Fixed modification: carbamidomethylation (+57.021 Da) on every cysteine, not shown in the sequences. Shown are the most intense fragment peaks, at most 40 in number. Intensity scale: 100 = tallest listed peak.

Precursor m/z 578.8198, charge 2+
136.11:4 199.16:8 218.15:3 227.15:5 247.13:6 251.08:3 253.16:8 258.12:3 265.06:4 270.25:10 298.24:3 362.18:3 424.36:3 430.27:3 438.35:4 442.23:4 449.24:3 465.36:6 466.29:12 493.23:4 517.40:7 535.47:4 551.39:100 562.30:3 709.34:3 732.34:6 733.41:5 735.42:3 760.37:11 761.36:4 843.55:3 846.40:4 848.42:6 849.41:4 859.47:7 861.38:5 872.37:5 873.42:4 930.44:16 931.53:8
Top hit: LIAVNESPSAR (99%)
Calculated monoisotopic mass: 1155.6248 Da | Cleavages seen: 5 of 10 | Precursor neutral mass: 1155.625 Da | Stretches of unproven order: N5-E6, P8-R11
Fragment matches:
136.11 4 ?
199.16 8 a2
218.15 3 ?
227.15 5 b2
247.13 6 ?
251.08 3 ?
253.16 8 ?
258.12 3 ?
265.06 4 ?
270.25 10 a3
298.24 3 b3
362.18 3 ?
424.36 3 ?
430.27 3 y4
438.35 4 ?
442.23 4 ?
449.24 3 ?
465.36 6 ?
466.29 12 ?
493.23 4 b5-H2O
517.40 7 y5
535.47 4 ?
551.39 100 ?
562.30 3 ?
709.34 3 b7-H2O
732.34 6 ?
733.41 5 ?
735.42 3 ?
760.37 11 y7
761.36 4 y7 M+1
843.55 3 ?
846.40 4 ?
848.42 6 ?
849.41 4 ?
859.47 7 y8
861.38 5 ?
872.37 5 ?
873.42 4 ?
930.44 16 y9
931.53 8 y9 M+1

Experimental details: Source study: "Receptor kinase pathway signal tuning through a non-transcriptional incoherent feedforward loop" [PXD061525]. Sampled organism(s): Arabidopsis thaliana. Recorded for this sample: treatment: CLE45 peptide; material: roots; dose: 20 nM; time: 3 h treatment; extract: anti-GFP immunoprecipitate, gel lane 15-250 kDa. Digest: trypsin. Spectra from Orbitrap Fusion. Fragment masses are of low resolution, good to about 0.5 m/z.